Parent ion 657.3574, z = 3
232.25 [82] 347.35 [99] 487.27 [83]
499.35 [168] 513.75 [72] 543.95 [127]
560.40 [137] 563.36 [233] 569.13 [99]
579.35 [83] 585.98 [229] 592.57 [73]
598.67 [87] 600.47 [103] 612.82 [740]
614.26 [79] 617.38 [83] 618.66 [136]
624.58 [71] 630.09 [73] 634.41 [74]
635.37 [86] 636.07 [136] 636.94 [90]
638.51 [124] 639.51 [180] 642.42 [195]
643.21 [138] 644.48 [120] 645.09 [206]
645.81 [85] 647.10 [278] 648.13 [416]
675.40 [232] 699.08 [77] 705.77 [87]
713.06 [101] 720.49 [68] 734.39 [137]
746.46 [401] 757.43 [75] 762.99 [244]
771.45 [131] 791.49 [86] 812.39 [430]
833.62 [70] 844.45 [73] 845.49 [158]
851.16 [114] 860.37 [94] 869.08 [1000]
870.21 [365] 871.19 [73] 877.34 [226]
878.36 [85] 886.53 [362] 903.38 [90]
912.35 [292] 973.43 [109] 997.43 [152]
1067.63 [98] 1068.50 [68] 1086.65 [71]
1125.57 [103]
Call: VVAN(+0.98)GSNQIIQVADGGVLSK, probability 70%; or VVANGSN(+0.98)QIIQVADGGVLSK, probability 15%; or VVANGSNQ(+0.98)IIQVADGGVLSK, probability 5%
Observed mass: 1969.050 Da
Assigned peaks for the leading candidate:
mz,ion
347.35,y3
560.40,y6
675.40,y7
746.46,y8
845.49,y9
973.43,y10
487.27,y10 2+
1086.65,y11
543.95,y11 2+
600.47,y12 2+
851.16,y17 2+
886.53,y18 2+
771.45,b8
997.43,b10
499.35,b10 2+
1125.57,b11
563.36,b11 2+
612.82,b12 2+
648.13,b13 2+
734.39,b15 2+
762.99,b16 2+
812.39,b17 2+
869.08,b18 2+
639.51,b13-H2O 2+

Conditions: Organisms in this study: Bathymodiolus thermophilus and Bathymodiolus azoricus. Sample details: material: gill tissue. Proteins were subjected to digestion with trypsin. Low-resolution MS/MS; allow 0.5 m/z on fragment masses.